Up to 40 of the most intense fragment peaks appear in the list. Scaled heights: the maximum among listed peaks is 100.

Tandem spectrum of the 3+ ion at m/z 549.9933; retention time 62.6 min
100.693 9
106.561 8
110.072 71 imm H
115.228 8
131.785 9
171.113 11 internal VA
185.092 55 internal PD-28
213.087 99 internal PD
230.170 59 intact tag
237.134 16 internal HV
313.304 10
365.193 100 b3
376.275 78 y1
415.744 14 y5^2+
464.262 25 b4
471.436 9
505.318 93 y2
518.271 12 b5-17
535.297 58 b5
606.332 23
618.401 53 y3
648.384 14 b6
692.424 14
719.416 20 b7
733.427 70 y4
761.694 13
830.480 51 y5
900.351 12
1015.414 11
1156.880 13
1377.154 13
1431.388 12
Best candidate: LNHVAIAVPDLEK[+229.1629]
Assignment confidence: firm
Other possibilities: none found
PTMs: a TMT 6/10/11-plex tag on K13; Chemical formula: C72[13C]4H127N18[15N]O21; Intensity explained: 85%; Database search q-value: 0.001; Order not shown by the fragments: L1-H3

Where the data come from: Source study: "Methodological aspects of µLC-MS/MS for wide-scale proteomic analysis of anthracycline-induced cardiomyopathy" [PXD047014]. The material is from Oryctolagus cuniculus. Sample details: strain: New Zealand White; material: left ventricular myocardium; tmt channels: daunorubicin-treated and saline control, 3 animals each. Protease for the digest: trypsin. Instrument: Q Exactive; fragmentation: HCD.